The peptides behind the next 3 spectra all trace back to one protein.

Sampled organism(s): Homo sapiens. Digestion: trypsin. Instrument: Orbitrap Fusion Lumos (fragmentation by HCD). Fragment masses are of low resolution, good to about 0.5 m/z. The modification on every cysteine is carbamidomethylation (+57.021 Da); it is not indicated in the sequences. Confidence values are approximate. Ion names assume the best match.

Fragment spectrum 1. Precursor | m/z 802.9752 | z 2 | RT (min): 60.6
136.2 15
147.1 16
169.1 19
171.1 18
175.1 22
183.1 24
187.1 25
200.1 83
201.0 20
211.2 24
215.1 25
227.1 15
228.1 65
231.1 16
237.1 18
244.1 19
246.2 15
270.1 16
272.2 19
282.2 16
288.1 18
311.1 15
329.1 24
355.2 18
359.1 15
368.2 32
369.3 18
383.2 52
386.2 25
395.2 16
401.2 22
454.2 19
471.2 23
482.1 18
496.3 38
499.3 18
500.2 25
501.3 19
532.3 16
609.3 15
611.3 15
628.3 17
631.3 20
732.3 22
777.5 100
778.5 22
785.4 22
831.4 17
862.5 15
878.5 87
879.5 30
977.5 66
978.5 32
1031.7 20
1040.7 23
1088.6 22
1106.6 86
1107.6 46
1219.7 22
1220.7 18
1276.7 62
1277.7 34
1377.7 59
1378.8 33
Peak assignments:
mz,ion
147.1,y1 +K
246.2,y2 +V
383.2,y3 +H
496.3,y4 +L
609.3,y5 +L
777.5,y7 +PA
878.5,y8 +T
977.5,y9 +V
1106.6,y10 +E
1219.7,y11 +L
1276.7,y12 +G
1377.7,y13 +T
228.1,b2 +NL
329.1,b3 +T
386.2,b4 +G
499.3,b5 +L
628.3,b6 +E
1088.6,y10-H2O
211.2,b2-NH3
311.1,b3-H2O
482.1,b5-NH3
611.3,b6-NH3
200.1,a2
471.2,a5
778.5,y7 isotope
879.5,y8 isotope
978.5,y9 isotope
1107.6,y10 isotope
1220.7,y11 isotope
1277.7,y12 isotope
1378.8,y13 isotope
Putative peptide: NLTGLEVTPALLHVK
ID confidence: very high, 99%

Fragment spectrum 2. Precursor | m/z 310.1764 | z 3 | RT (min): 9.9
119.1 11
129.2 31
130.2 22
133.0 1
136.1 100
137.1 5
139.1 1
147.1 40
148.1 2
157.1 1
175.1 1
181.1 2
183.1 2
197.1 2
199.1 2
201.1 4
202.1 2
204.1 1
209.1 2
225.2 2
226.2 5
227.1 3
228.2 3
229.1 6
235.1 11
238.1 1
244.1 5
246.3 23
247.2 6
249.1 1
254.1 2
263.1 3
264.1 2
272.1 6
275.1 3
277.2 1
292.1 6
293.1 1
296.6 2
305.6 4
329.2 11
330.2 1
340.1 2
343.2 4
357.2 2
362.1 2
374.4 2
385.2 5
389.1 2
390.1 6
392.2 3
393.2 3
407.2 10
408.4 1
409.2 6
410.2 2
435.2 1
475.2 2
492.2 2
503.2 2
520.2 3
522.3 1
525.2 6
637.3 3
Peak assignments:
mz,ion
147.1,y1 +K
246.3,y2 +V
409.2,y3 +Y
637.3,y5 +DL
292.1,b2 +YK
407.2,b3 +D
520.2,b4 +L
129.2,y1-H2O
229.1,y2-NH3
275.1,b2-NH3
390.1,b3-NH3
136.1,immonium Y
408.4,b3 isotope
410.2,y3 isotope
Putative peptide: YKDLYVK
ID confidence: very high, 98%

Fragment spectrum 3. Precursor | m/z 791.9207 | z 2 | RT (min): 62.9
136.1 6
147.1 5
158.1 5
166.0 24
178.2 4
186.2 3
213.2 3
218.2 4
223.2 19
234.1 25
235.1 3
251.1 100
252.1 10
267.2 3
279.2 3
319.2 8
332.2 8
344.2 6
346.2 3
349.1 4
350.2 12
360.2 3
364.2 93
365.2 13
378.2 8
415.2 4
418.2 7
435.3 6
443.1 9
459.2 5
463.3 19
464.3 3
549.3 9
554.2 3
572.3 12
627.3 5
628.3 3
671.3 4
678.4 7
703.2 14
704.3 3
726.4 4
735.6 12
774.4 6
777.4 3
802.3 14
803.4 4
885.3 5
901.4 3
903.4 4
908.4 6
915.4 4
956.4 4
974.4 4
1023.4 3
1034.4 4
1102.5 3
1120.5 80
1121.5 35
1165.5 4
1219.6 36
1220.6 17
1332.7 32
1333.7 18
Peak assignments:
mz,ion
147.1,y1 +K
218.2,y2 +A
319.2,y3 +T
418.2,y4 +V
549.3,y5 +M
678.4,y6 +E
777.4,y7 +V
908.4,y8 +M
1023.4,y9 +D
1120.5,y10 +P
1219.6,y11 +V
1332.7,y12 +I
735.6,y13++ +H
251.1,b2 +IH
364.2,b3 +I
463.3,b4 +V
1034.4,b9
1165.5,b10 +M
1102.5,y10-H2O
234.1,b2-NH3
346.2,b3-H2O
223.2,a2
435.3,a4
365.2,b3 isotope
464.3,b4 isotope
1121.5,y10 isotope
1220.6,y11 isotope
1333.7,y12 isotope
Putative peptide: IHIVPDMVEMVTAK
ID confidence: very high, 99%

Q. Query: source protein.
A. Nebulin (NEB, P20929).